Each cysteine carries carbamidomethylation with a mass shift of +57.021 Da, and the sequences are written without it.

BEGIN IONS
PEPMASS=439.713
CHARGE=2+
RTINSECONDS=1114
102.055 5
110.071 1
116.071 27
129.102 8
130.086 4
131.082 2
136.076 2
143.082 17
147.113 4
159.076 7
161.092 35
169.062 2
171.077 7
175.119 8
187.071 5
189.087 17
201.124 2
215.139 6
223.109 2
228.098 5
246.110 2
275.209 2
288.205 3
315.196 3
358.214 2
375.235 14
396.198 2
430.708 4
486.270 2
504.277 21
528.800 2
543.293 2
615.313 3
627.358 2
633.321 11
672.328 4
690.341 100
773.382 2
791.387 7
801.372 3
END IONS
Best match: STGEESLR
Match probability: 0.99
Also possible: none
Formula: C34H59N11O16
Measured neutral mass: 877.411 Da
Peak assignments:
* 102.055 = imm E
* 131.082 = int. TG-CO
* 159.076 = int. TG
* 161.092 = a2
* 169.062 = int. GE-H2O
* 171.077 = b2-H2O
* 175.119 = y1
* 187.071 = int. GE
* 189.087 = b2
* 201.124 = int. SL
* 228.098 = b3-H2O
* 246.110 = b3
* 288.205 = y2
* 375.235 = y3
* 396.198 = y7^2
* 430.708 = parent-H2O^2
* 486.270 = y4-H2O
* 504.277 = y4
* 615.313 = y5-H2O
* 633.321 = y5
* 672.328 = y6-H2O
* 690.341 = y6
* 773.382 = y7-H2O
* 791.387 = y7

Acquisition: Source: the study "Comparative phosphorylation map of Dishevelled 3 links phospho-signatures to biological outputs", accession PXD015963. The sample comes from Homo sapiens. Recorded for this sample: strain: HEK293T; material: cells, anti-FLAG immunoprecipitate (DVL3 gel band); genotype: FLAG-DVL3 overexpression; treatment: CK2α co-expression; extract: unenriched digest. The peptides come from proteins digested with trypsin. Which instrument and fragmentation? LTQ Orbitrap Elite and HCD.